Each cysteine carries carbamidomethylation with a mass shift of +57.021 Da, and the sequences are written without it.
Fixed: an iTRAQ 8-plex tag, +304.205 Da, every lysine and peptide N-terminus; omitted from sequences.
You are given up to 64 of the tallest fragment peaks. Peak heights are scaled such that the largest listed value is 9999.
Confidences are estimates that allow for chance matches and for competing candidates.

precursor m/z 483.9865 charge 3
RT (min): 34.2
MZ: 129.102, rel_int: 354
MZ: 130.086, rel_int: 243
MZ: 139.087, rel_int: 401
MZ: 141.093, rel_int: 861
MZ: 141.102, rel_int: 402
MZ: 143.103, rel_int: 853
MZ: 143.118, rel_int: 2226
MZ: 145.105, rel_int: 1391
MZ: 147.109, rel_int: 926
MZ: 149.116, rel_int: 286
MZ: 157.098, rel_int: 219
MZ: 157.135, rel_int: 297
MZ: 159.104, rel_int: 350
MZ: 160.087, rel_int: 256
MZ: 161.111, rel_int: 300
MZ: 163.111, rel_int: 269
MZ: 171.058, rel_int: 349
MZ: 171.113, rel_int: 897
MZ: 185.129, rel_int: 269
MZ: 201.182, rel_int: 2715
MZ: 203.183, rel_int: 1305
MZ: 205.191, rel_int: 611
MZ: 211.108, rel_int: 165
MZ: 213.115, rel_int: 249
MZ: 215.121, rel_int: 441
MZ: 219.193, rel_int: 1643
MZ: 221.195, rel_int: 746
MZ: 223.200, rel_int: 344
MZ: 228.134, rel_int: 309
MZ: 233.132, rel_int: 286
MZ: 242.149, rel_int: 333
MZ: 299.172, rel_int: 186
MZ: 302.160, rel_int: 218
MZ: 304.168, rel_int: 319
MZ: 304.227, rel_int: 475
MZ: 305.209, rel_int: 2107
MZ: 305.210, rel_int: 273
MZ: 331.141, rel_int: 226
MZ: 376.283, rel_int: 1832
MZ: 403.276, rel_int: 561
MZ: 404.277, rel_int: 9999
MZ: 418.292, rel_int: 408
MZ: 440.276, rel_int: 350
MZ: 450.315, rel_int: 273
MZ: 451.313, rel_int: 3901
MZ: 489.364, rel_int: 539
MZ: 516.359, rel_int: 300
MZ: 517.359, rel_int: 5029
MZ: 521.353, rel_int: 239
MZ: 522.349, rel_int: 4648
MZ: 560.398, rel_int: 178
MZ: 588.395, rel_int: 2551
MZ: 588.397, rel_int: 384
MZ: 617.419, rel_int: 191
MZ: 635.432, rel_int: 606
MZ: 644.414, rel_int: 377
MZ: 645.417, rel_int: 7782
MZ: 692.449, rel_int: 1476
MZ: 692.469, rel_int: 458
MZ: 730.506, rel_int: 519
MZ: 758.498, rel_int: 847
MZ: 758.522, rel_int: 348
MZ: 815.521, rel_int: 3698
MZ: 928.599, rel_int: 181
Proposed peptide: VIAGIGLAK [very strong, 99%]
Mods: only the fixed ones | Error: -11.3 ppm | Explained intensity: 67% | Bond coverage: 8 of 8 | Precursor neutral mass: 1448.938 Da | Residues the ladder does not order: none
Peak identities:
143.118  internal GI-CO
171.113  internal GI
228.134  internal GIG
242.149  internal IAG
305.209  tag ion
376.283  a1
403.276  y5^2
404.277  b1
451.313  y1
489.364  a2
517.359  b2
522.349  y2
560.398  a3
588.397  b3
617.419  y3-H2O
635.432  y3
645.417  b4
692.449  y4
730.506  a5
758.498  b5
815.521  b6
928.599  b7

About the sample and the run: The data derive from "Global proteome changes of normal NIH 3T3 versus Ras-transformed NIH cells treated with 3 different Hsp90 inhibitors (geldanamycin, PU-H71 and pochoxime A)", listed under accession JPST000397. Sampled organism(s): Mus musculus. Cell pellets after 24 h inhibitor or DMSO treatment; tryptic digestion, iTRAQ 8-plex labelling, peptide fractionation, LC-MS/MS on TripleTOF 5600, quantification with ProteinPilot. Recorded for this sample: material: cultured fibroblast cells; time: 24 h treatment; medium: DMEM with 10% fetal bovine serum; mixed in run: normal NIH-3T3 and Ras-transformed NIH-3T3 cells treated with vehicle (DMSO), geldanamycin, PU-H71 or pochoxime A. Peptides were generated by digestion with trypsin. MS/MS acquired on TripleTOF 5600.